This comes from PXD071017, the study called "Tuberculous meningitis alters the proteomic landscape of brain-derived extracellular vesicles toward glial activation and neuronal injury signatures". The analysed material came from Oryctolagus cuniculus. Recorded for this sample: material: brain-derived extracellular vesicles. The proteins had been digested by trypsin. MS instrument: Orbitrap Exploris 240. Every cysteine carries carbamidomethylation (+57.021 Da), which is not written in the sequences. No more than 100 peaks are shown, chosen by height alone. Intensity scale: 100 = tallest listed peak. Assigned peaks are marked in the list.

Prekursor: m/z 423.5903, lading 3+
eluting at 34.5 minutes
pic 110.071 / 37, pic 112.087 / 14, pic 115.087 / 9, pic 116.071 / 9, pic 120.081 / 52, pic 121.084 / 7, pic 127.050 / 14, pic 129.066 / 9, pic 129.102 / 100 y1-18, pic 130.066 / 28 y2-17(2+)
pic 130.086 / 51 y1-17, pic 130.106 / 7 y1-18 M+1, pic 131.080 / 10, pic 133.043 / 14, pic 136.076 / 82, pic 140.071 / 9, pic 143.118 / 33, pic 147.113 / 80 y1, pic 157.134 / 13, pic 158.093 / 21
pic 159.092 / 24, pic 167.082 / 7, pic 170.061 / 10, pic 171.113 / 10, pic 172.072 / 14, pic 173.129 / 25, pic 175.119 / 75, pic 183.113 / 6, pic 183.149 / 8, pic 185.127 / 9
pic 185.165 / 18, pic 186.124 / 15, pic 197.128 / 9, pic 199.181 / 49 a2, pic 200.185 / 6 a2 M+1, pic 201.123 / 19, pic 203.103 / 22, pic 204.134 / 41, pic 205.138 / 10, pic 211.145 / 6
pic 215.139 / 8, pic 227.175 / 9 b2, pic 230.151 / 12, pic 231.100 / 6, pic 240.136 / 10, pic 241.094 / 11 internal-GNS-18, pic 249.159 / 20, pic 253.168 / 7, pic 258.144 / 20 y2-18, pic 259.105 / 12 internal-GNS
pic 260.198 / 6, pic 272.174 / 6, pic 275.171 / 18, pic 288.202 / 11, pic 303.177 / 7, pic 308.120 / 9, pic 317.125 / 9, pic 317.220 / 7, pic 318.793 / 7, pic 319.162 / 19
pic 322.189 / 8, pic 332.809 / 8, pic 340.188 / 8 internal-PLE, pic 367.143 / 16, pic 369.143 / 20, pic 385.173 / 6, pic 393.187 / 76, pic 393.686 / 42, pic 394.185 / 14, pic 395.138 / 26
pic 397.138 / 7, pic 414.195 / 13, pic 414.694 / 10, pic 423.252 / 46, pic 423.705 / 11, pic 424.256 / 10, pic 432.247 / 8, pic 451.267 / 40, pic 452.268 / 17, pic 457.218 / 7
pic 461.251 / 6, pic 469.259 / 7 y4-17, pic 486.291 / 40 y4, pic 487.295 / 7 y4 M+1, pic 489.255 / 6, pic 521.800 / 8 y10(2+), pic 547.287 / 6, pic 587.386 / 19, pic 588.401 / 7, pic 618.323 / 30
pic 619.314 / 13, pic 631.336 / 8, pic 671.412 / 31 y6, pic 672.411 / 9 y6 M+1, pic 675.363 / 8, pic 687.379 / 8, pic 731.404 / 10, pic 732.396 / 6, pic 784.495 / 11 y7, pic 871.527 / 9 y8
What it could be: {"LIGNSLGKPLEK": "confident"}
Modifications: none
Elemental formula: C57H101N15O17
Monoisotopic mass: 1267.7500 Da
Error: -0.7 ppm
Explained intensity: 27%
Bond coverage: 6 of 11
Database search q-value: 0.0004
From protein: Rab3 GTPase-activating protein catalytic subunit (RAB3GAP1, A0A5F9DRF2)
Residues: 39-50
Measured neutral mass: 1267.749 Da